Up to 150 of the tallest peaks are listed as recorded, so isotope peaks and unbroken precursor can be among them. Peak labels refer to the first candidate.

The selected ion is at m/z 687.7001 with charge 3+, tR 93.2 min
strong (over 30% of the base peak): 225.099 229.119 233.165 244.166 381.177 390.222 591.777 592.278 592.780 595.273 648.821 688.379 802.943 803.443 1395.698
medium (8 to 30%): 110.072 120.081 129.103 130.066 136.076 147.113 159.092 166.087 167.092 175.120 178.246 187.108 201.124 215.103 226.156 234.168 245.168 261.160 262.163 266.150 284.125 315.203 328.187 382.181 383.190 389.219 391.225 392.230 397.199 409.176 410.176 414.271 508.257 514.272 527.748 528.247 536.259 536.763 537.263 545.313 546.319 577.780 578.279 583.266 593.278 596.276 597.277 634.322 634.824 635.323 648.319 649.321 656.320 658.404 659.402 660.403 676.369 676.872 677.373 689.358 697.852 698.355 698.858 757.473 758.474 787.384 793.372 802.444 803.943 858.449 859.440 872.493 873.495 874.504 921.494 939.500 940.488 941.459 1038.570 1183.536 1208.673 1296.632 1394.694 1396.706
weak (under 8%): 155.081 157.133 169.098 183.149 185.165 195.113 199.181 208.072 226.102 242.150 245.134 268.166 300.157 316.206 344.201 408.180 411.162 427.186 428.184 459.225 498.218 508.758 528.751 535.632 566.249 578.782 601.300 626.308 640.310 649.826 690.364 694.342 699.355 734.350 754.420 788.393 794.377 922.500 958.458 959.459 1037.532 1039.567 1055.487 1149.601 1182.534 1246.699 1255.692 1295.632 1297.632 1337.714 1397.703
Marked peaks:
175.120  y1
689.358  y6
802.444  y7
939.500  y8
1038.570  y9
1208.673  y11
1337.714  y12
754.420  y14++
802.943  y15++
229.119  b2
328.187  b3
921.494  y8-H2O
858.449  y16-H2O++
201.124  a2
110.072  imm. H
690.364  y6 isotope
803.443  y15++ isotope
803.943  y15++ 2nd isotope
922.500  y8-H2O isotope
1039.567  y9 isotope
Candidate peptides:
1) VEVEPGIEGLVHISQLADR | strong, 90%
Elemental formula: C90H149N25O30
Share of listed intensity explained: 14%
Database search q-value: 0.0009
Observed mass: 2060.078 Da
Cleavage: one end was not made by the enzyme
Order taken from the database: V1-E2, G6-I7, G9-L10, S14-D18

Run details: Sample from Moorella thermoacetica ATCC 39073. Sample conditions: strain: ATCC 39073. Enzyme used for proteolysis: trypsin. Instrument: Orbitrap Fusion Lumos, HCD.